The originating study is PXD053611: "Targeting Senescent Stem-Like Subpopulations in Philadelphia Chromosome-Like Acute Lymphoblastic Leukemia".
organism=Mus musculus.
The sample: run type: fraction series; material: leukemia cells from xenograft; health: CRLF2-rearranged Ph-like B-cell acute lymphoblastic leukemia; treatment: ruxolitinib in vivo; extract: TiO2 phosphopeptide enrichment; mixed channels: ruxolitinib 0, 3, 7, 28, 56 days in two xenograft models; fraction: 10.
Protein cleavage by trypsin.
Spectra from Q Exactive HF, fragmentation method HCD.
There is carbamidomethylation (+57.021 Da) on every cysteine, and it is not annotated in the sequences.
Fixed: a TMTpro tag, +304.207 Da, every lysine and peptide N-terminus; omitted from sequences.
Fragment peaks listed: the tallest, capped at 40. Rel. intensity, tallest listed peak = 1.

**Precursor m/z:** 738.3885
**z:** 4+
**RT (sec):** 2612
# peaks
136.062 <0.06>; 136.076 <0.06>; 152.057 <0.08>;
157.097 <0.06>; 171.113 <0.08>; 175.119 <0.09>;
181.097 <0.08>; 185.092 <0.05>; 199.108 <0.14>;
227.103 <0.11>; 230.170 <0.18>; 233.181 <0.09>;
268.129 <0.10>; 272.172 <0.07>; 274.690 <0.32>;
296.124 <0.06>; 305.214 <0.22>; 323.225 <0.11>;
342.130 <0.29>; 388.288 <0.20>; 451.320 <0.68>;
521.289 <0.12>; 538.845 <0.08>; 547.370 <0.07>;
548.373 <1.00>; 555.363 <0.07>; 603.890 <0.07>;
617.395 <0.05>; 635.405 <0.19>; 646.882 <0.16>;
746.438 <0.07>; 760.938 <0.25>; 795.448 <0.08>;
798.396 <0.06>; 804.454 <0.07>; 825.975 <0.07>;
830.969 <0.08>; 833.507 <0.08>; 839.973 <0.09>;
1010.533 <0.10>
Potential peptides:
  RKNS[Phospho]TDLDSAPEDPTSPK [0.95]
  RKNST[Phospho]DLDSAPEDPTSPK [0.05]
The site of the modification is ambiguous.
Calculated mass: 2949.5266 Da; Precursor mass error: -0.6 ppm; Share of listed intensity explained: 70%; Bonds covered: 4 of 17; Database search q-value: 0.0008; From protein: Protein capicua homolog (Cic, Q924A2); Taxon: Mus musculus; Neutral mass: 2949.525 Da; Stretches of unproven order: R1-D13, P14-T15
Fragment assignments under the best match:
157.097  int(SP-CO)
171.113  int(PT-CO)
181.097  int(PT-H2O)
185.092  int(SP)
199.108  int(PT)
227.103  int(PE)
274.690  y2²⁺
305.214  intact tag
342.130  int(PED)
451.320  y1
538.845  b4-H3PO4²⁺
548.373  y2
617.395  y3-H2O
635.405  y3
646.882  b6-H3PO4²⁺
760.938  b8-H3PO4²⁺
804.454  b9-H3PO4²⁺
833.507  y5
839.973  b10-H3PO4²⁺
1010.533  b13-H3PO4²⁺